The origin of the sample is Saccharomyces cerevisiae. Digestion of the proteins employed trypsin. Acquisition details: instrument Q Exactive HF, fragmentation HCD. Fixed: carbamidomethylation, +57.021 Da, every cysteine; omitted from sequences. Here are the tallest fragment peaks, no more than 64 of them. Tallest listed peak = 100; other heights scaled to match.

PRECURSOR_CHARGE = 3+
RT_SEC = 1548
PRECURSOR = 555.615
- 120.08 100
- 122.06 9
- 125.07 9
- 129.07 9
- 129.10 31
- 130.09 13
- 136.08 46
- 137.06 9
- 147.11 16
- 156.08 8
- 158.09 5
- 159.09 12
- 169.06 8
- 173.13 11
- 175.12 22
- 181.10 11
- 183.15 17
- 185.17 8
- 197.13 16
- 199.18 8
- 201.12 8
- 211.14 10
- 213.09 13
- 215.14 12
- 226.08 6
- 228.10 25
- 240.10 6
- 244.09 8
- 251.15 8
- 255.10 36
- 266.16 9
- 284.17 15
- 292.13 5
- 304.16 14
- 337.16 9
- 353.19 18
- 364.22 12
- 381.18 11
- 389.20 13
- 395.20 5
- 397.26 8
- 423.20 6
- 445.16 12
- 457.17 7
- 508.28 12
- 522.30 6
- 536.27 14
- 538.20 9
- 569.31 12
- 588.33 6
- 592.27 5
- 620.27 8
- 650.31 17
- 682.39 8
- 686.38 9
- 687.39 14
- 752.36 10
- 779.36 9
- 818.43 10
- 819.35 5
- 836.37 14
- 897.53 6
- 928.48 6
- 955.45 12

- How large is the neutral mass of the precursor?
  (m/z − 1.00728) × 3 = 1663.823 Da.

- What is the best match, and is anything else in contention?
  RTMFNEGFLGDLHK
Confidence: 99%

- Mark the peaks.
  - 120.08: immonium F
- 129.10: y_1-H2O
- 130.09: y_1-NH3
- 147.11: y_1
- 266.16: y_2-H2O
- 284.17: y_2
- 389.20: b_3
- 397.26: y_3
- 423.20: internal GDLH
- 536.27: b_4
- 569.31: y_5
- 650.31: b_5
- 682.39: y_6
- 819.35: b_7-NH3
- 836.37: b_7

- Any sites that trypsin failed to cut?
  1 left uncut: after R1.

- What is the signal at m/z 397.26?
  m/z 397.26: y_3, the last 3 residues (LHK), charge 1+.

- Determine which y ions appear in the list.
  y1, y2, y3, y5 and y6.

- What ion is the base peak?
  What appears at m/z 120.08 is immonium F, namely the immonium ion of phenylalanine.